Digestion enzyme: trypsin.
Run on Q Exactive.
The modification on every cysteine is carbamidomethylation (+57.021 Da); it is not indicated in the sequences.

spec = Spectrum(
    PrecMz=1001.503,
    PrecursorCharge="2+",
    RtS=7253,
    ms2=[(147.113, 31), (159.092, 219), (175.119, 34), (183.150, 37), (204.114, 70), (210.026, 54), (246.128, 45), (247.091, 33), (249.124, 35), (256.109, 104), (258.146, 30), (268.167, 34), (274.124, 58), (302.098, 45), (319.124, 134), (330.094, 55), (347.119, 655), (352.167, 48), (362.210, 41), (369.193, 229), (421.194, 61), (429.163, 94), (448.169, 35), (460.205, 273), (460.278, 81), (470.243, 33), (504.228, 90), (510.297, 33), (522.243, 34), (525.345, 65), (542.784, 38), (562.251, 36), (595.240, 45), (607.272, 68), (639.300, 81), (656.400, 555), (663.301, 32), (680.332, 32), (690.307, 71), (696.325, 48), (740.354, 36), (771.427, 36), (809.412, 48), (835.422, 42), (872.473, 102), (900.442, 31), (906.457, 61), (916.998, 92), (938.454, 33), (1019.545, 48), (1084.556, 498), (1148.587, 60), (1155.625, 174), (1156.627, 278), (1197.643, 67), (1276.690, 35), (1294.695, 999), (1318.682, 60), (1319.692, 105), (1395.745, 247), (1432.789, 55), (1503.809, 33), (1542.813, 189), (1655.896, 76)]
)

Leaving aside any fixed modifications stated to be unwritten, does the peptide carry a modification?
No.

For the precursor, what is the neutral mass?
2000.991 Da; that is (m/z − 1.00728) times 2.

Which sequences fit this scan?
WCIFTPLPDTDPVALEK, probability 0.99

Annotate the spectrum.
y1 147.113; Imm-W 159.092; int. CI-CO 246.128; int. FT 249.124; y2-H2O 258.146; int. PVA 268.167; int. CI 274.124; a2 319.124; b2 347.119; int. IFT 362.210; int. CIF 421.194; int. PDTD 429.163; b3 460.205; y4 460.278; int. PVALE 510.297; int. CIFT 522.243; y10^2 542.784; b4 607.272; int. PLPDTD 639.300; y6 656.400; b5-H2O 690.307; y7 771.427; y8 872.473; b7-H2O 900.442; y10 1084.556; y11 1197.643; y12-H2O 1276.690; y12 1294.695; y13 1395.745; y14 1542.813; y15 1655.896

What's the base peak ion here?
Peak at m/z 1294.695, assigned y12: the last 12 residues (PLPDTDPVALEK), charge 1+.